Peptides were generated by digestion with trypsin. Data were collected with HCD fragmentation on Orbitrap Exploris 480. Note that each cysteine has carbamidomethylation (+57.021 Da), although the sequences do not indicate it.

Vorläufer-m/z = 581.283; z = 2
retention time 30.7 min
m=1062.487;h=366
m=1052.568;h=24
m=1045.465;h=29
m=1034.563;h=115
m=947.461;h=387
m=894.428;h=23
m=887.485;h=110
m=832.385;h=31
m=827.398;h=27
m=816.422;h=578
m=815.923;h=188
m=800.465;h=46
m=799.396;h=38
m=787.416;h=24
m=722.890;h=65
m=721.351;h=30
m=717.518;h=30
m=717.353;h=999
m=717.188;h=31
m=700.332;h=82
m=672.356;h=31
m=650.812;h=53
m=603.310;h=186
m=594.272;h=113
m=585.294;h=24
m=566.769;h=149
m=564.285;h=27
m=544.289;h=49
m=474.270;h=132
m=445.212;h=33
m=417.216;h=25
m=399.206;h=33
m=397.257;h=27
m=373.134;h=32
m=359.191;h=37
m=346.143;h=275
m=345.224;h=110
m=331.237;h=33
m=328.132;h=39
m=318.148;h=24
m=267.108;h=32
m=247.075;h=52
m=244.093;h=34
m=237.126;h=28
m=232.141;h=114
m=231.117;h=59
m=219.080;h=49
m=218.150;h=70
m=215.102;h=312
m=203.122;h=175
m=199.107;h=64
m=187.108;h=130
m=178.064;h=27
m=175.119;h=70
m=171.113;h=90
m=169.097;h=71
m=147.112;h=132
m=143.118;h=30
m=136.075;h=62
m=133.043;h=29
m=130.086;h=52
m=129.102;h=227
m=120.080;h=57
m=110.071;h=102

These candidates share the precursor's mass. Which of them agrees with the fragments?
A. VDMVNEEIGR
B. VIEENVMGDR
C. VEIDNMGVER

A, which is VDMVNEEIGR.

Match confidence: 99%
Peak assignments:
ion	m/z
int(IG-28)	143.118
int(IG)	171.113
y1	175.119
a2	187.108
int(MV-28)	203.122
b2	215.102
int(DM-28)	219.080
int(MV)	231.117
y2	232.141
int(NE)	244.093
int(DM)	247.075
a3	318.148
b3-18	328.132
y3	345.224
b3	346.143
int(NEE)	373.134
a4	417.216
b4	445.212
y4	474.270
y5-18	585.294
y5	603.310
y6-17	700.332
y6	717.353
y7-17	799.396
y7	816.422
y8	947.461
y9-17	1045.465
y9	1062.487